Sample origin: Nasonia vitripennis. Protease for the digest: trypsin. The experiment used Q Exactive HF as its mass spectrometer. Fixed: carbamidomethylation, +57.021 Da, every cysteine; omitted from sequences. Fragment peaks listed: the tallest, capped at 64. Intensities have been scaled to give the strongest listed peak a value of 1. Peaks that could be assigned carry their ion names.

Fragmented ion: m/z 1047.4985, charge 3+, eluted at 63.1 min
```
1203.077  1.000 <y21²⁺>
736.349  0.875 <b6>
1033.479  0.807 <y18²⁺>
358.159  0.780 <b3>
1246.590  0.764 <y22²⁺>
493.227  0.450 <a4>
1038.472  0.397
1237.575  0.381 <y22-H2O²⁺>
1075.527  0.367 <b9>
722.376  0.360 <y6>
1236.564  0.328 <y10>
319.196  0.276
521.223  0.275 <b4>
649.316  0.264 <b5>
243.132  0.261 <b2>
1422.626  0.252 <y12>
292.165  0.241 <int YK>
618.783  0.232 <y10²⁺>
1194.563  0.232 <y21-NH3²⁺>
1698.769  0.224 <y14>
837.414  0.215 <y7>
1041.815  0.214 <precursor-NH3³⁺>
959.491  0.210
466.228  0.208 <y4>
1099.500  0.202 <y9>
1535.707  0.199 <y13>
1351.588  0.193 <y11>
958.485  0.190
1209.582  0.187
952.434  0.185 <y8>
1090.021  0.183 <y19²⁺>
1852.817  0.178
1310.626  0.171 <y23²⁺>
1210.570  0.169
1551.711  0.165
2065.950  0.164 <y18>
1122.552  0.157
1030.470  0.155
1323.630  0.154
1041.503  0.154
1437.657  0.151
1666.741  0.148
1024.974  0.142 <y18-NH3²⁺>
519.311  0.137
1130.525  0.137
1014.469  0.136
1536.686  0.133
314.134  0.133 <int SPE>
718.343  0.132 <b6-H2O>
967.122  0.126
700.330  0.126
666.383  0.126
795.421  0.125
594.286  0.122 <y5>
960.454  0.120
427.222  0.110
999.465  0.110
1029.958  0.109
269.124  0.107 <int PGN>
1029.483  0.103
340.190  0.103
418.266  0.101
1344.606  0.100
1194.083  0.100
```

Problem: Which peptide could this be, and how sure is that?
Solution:
#1 IEDYKSPELPGNVYLADHFDDKQGFDK [0.99]
Likely interfering peptide: QLDADNNNSYYEFTVTAK [z=2] - 319.196 y3; 418.266 y4; 519.311 y5; 666.383 y6; 795.421 y7; 958.485 y8